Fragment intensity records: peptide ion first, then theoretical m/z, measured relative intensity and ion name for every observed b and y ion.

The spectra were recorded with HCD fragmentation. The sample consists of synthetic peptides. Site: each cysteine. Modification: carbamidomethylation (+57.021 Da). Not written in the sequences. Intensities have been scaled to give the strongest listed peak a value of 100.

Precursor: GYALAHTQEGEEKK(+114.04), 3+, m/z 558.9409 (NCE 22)
1) 221.092[19.0%] "b2"
2) 292.129[11.0%] "b3"
3) 324.172[1.0%] "y4(2+)"
4) 352.682[2.0%] "y5(2+)"
5) 389.251[1.0%] "y2"
6) 405.213[3.0%] "b4"
7) 417.204[1.0%] "y6(2+)"
8) 486.233[3.0%] "b9(2+)"
9) 514.743[1.0%] "b10(2+)"
10) 518.293[3.0%] "y3"
11) 579.265[1.0%] "b11(2+)"
12) 600.286[6.0%] "y9(2+)"
13) 635.805[19.0%] "y10(2+)"
14) 647.336[2.0%] "y4"
15) 692.347[33.0%] "y11(2+)"
16) 704.357[6.0%] "y5"
17) 727.865[100.0%] "y12(2+)"
18) 833.400[3.0%] "y6"
19) 971.458[2.0%] "b9"

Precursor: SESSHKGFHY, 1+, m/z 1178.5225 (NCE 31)
1) 217.082[3.0%] "b2"
2) 319.140[29.0%] "y2"
3) 466.208[5.0%] "y3"
4) 523.230[28.0%] "y4"
5) 528.205[38.0%] "b5"
6) 651.325[67.0%] "y5"
7) 656.300[100.0%] "b6"
8) 713.321[59.0%] "b7"
9) 788.384[23.0%] "y6"
10) 860.390[84.0%] "b8"
11) 875.416[14.0%] "y7"
12) 962.448[20.0%] "y8"
13) 997.449[69.0%] "b9"

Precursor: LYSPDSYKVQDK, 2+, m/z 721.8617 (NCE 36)
1) 147.113[22.4%] "y1"
2) 262.140[34.3%] "y2"
3) 277.155[88.0%] "b2"
4) 364.187[19.4%] "b3"
5) 390.198[29.9%] "y3"
6) 434.232[11.9%] "y7(2+)"
7) 489.267[56.7%] "y4"
8) 491.746[13.4%] "y8(2+)"
9) 540.272[100.0%] "y9(2+)"
10) 576.266[3.0%] "b5"
11) 583.788[46.3%] "y10(2+)"
12) 617.362[46.3%] "y5"
13) 780.425[23.9%] "y6"
14) 867.457[70.2%] "y7"
15) 982.484[49.2%] "y8"
16) 1079.537[67.2%] "y9"
17) 1166.569[41.8%] "y10"
18) 1329.632[3.0%] "y11"

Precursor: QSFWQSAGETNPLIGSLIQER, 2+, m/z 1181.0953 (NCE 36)
1) 175.119[26.0%] "y1"
2) 216.098[26.0%] "b2"
3) 304.162[8.0%] "y2"
4) 363.166[37.0%] "b3"
5) 432.220[19.0%] "y3"
6) 545.304[16.0%] "y4"
7) 549.246[11.0%] "b4"
8) 658.388[12.0%] "y5"
9) 677.304[2.0%] "b5"
10) 745.420[16.0%] "y6"
11) 802.442[100.0%] "y7"
12) 915.526[31.0%] "y8"
13) 1028.610[8.0%] "y9"
14) 1125.663[84.0%] "y10"
15) 1239.706[27.0%] "y11"
16) 1340.753[31.0%] "y12"
17) 1469.796[8.0%] "y13"
18) 1526.817[46.0%] "y14"
19) 1597.854[21.0%] "y15"
20) 1684.886[40.0%] "y16"
21) 1812.945[12.0%] "y17"

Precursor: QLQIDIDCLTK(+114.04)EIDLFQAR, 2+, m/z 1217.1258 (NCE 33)
1) 175.119[20.0%] "y1"
2) 242.150[43.0%] "b2"
3) 246.156[18.0%] "y2"
4) 370.208[82.0%] "b3"
5) 374.215[43.0%] "y3"
6) 483.293[9.0%] "b4"
7) 521.283[45.0%] "y4"
8) 598.320[22.0%] "b5"
9) 634.367[100.0%] "y5"
10) 711.404[7.0%] "b6"
11) 749.394[75.0%] "y6"
12) 826.430[8.0%] "b7"
13) 862.478[54.0%] "y7"
14) 918.470[6.0%] "y14(2+)"
15) 991.521[85.0%] "y8"
16) 1233.659[62.0%] "y9"
17) 1334.706[83.0%] "y10"
18) 1447.790[27.0%] "y11"
19) 1607.821[39.0%] "y12"
20) 1722.848[57.0%] "y13"
21) 1835.932[19.0%] "y14"
22) 1950.959[29.0%] "y15"

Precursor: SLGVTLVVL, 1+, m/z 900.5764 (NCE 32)
1) 201.123[39.0%] "b2"
2) 231.170[18.2%] "y2"
3) 258.145[100.0%] "b3"
4) 357.213[40.3%] "b4"
5) 458.261[44.2%] "b5"
6) 571.345[62.4%] "b6"
7) 670.413[26.0%] "b7"
8) 769.482[5.2%] "b8"

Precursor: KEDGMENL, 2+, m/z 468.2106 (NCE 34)
1) 132.102[100.0%] "y1"
2) 246.145[13.0%] "y2"
3) 258.145[11.0%] "b2"
4) 345.642[2.0%] "b6(2+)"
5) 373.172[13.0%] "b3"
6) 430.193[20.0%] "b4"
7) 561.234[46.0%] "b5"
8) 690.276[20.0%] "b6"
9) 804.319[12.0%] "b7"

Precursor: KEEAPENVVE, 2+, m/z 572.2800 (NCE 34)
1) 148.060[68.0%] "y1"
2) 247.129[68.0%] "y2"
3) 258.145[4.0%] "b2"
4) 278.142[3.0%] "b5(2+)"
5) 342.664[8.0%] "b6(2+)"
6) 387.187[5.0%] "b3"
7) 399.685[19.0%] "b7(2+)"
8) 449.219[16.0%] "b8(2+)"
9) 458.225[35.0%] "b4"
10) 555.277[4.0%] "b5"
11) 684.320[29.0%] "b6"
12) 686.336[3.0%] "y6"
13) 798.363[100.0%] "b7"
14) 897.431[81.0%] "b8"
15) 996.500[8.0%] "b9"

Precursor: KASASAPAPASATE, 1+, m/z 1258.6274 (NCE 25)
1) 516.278[22.0%] "b6"
2) 575.267[34.0%] "y6"
3) 613.330[6.0%] "b7"
4) 684.367[75.0%] "b8"
5) 743.357[100.0%] "y8"
6) 781.420[2.0%] "b9"
7) 814.394[19.0%] "y9"
8) 852.457[19.0%] "b10"
9) 901.426[9.0%] "y10"
10) 939.489[12.0%] "b11"
11) 972.463[3.0%] "y11"
12) 1010.527[25.0%] "b12"
13) 1059.495[9.0%] "y12"
14) 1111.574[21.0%] "b13"
15) 1130.532[6.0%] "y13"

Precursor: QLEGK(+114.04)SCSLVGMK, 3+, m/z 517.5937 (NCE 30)
1) 147.113[37.0%] "y1"
2) 217.625[2.0%] "y4(2+)"
3) 242.150[26.0%] "b2"
4) 278.153[13.0%] "y2"
5) 335.175[87.0%] "y3"
6) 371.193[7.0%] "b3"
7) 379.196[3.0%] "b6(2+)"
8) 397.699[9.0%] "y7(2+)"
9) 428.214[12.0%] "b4"
10) 434.243[76.0%] "y4"
11) 441.215[10.0%] "y8(2+)"
12) 547.327[37.0%] "y5"
13) 562.284[16.0%] "y9(2+)"
14) 590.794[20.0%] "y10(2+)"
15) 634.359[100.0%] "y6"
16) 637.314[3.0%] "b11(2+)"
17) 655.316[9.0%] "y11(2+)"
18) 711.858[6.0%] "y12(2+)"
19) 794.390[48.0%] "y7"
20) 881.422[61.0%] "y8"
21) 1180.581[2.0%] "y10"

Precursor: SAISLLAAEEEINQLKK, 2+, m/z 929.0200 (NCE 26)
1) 147.113[6.9%] "y1"
2) 272.160[6.9%] "b3"
3) 275.208[10.3%] "y2"
4) 359.193[10.3%] "b4"
5) 388.292[6.9%] "y3"
6) 472.277[37.9%] "b5"
7) 516.350[6.9%] "y4"
8) 585.361[31.0%] "b6"
9) 630.393[27.6%] "y5"
10) 656.398[27.6%] "b7"
11) 693.385[6.9%] "y12(2+)"
12) 727.435[10.3%] "b8"
13) 743.477[10.3%] "y6"
14) 749.927[6.9%] "y13(2+)"
15) 793.443[48.3%] "y14(2+)"
16) 849.985[10.3%] "y15(2+)"
17) 856.477[6.9%] "b9"
18) 872.520[24.1%] "y7"
19) 985.520[6.9%] "b10"
20) 1001.563[34.5%] "y8"
21) 1114.563[10.3%] "b11"
22) 1130.605[51.7%] "y9"
23) 1201.642[75.9%] "y10"
24) 1227.647[10.3%] "b12"
25) 1272.679[100.0%] "y11"
26) 1385.763[37.9%] "y12"
27) 1498.848[10.3%] "y13"